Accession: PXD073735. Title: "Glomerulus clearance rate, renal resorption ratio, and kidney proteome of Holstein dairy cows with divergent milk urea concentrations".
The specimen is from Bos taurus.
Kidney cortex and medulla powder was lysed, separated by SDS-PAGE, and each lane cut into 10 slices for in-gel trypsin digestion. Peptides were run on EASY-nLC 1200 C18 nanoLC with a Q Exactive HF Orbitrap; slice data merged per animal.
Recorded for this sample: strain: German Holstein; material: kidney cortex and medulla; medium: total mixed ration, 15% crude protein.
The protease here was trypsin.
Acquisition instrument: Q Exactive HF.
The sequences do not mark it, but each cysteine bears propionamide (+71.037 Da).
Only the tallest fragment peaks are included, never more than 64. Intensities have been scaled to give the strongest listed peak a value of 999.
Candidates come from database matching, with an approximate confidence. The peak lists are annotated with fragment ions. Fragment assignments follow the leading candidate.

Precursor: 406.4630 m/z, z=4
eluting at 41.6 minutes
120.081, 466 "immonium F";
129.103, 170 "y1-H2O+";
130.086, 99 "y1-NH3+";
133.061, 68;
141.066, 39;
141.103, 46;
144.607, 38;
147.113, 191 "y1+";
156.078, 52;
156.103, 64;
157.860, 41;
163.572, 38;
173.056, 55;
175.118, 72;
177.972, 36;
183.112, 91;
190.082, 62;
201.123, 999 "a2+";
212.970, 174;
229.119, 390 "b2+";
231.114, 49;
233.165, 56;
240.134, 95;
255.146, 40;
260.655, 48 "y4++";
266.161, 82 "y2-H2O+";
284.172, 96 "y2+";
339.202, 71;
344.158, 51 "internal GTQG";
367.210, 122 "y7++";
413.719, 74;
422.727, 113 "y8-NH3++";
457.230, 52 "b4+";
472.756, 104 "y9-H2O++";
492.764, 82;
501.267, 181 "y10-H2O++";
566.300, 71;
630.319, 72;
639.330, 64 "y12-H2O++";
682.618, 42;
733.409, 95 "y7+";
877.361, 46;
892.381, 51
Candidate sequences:
1) DLVEFGTQGGVHVHK (confidence 90%)
Modifications: none
Elemental formula: C72H111N21O22
Mass error: +1.0 ppm
Intensity explained: 67%
Precursor neutral mass: 1621.823 Da